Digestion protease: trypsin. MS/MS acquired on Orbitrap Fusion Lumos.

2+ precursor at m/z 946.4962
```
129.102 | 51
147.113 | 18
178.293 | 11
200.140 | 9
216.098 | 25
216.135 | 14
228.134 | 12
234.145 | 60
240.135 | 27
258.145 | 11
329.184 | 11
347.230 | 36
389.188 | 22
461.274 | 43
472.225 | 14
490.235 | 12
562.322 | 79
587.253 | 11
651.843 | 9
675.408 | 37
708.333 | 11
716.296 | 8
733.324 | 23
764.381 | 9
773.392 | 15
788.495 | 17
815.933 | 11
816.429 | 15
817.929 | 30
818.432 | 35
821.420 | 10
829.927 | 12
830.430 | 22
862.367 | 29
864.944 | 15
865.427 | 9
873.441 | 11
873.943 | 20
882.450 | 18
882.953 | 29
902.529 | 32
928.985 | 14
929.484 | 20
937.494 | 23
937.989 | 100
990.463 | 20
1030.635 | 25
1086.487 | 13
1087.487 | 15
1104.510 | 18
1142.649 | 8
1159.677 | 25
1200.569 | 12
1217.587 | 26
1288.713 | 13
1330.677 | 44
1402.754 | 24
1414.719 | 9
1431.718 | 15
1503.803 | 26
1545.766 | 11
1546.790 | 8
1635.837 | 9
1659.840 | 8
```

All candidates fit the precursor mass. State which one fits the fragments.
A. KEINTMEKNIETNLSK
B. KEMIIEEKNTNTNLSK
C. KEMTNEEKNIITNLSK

Option C. Match counts for b and y ions: 14 for A, 16 for B and 29 for C.

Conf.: 99%
Identified fragments: 147.113 = y1 +K, 234.145 = y2 +S, 347.230 = y3 +L, 461.274 = y4 +N, 562.322 = y5 +T, 675.408 = y6 +I, 788.495 = y7 +I, 902.529 = y8 +N, 1030.635 = y9 +K, 1159.677 = y10 +E, 1288.713 = y11 +E, 1402.754 = y12 +N, 1503.803 = y13 +T, 817.929 = y14++ +M, 882.450 = y15++ +E, 258.145 = b2 +KE, 389.188 = b3 +M, 490.235 = b4 +T, 733.324 = b6 +NE, 862.367 = b7 +E, 990.463 = b8 +K, 1104.510 = b9 +N, 1217.587 = b10 +I, 1330.677 = b11 +I, 1431.718 = b12 +T, 1545.766 = b13 +N, 773.392 = b13++, 829.927 = b14++ +L, 873.441 = b15++ +S, 129.102 = y1-H2O, 216.135 = y2-H2O, 1142.649 = y10-NH3, 873.943 = y15-NH3++, 240.135 = b2-H2O, 472.225 = b4-H2O, 587.253 = b5-NH3, 716.296 = b6-NH3, 1086.487 = b9-H2O, 1087.487 = b9-NH3, 1200.569 = b10-NH3, 764.381 = b13-H2O++, 821.420 = b14-NH3++, 864.944 = b15-NH3++, 937.494 = parent-H2O++, 937.989 = parent-NH3++, 200.140 = internal NI-CO, 216.098 = internal TN, 228.134 = internal NI, 329.184 = internal ITN, 818.432 = y14++ isotope, 830.430 = b14++ isotope, 882.953 = y15++ isotope